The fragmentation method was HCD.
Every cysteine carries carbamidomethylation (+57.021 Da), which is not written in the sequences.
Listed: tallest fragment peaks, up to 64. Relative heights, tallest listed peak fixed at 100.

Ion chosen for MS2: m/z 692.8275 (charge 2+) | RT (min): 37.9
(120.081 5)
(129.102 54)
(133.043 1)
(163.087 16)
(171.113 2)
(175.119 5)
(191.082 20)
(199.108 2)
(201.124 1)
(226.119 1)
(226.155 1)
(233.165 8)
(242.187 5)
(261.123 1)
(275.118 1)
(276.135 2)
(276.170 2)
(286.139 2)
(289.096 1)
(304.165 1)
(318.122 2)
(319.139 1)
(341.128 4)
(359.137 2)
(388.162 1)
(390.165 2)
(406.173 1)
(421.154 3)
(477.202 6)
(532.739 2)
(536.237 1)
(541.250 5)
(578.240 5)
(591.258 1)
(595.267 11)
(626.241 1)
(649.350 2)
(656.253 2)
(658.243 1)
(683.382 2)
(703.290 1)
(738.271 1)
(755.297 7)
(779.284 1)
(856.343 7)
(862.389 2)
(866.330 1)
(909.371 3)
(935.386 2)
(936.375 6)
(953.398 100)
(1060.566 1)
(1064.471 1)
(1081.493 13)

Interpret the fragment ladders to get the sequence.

Charge 2+ and m/z 692.8275 put the neutral mass of the precursor at 1383.640 Da.

y series, reading in from the C-terminus, initial value water plus a proton (19.018):
y1 175.119: +156.101 = R
y ion 595.267: +420.148 = a gap, left open
y ion 755.297: +160.030 = C(+57.02)
y ion 856.343: +101.046 = T
y ion 953.398: +97.055 = P
y ion 1081.493: +128.095 = K
Step from the final y ion to the whole peptide (MH+): 303.15 = a gap (could be F + R, or M(+15.99) + R, in either order)

The b ions, taken from the N-terminus, build up from a proton (1.007):
b1 191.082: +190.075 = F with the terminal +43.01
b2 304.165: +113.083 = L/I

These steps get as far as [Carbamyl]-FLKPTC[gap 420.148]R, leaving the gaps open. I and L are not distinguished.

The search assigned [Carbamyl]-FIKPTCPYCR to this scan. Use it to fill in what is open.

420.148: PYC[Carbamidomethyl], 420.147 by calculation
Calculated mass 1383.643 Da; observed 1383.640 Da.

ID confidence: 99%
Fragment assignments:
120.08: imm(F)
133.04: imm(C(cam))
163.09: a1
171.11: internal PT-CO
175.12: y1
191.08: b1
199.11: internal PT
226.16: internal KP
242.19: internal IK
261.12: internal PY
276.17: a2
304.17: b2
318.12: y2-NH3
341.13: internal PTC-H2O
359.14: internal PTC
421.15: internal CPY
477.20: y7(2+)
532.74: y8-NH3(2+)
541.25: y8(2+)
578.24: y4-NH3
595.27: y4
738.27: y5-NH3
755.30: y5
779.28: internal PTCPYC
856.34: y6
935.39: y7-H2O
936.38: y7-NH3
953.40: y7
1064.47: y8-NH3
1081.49: y8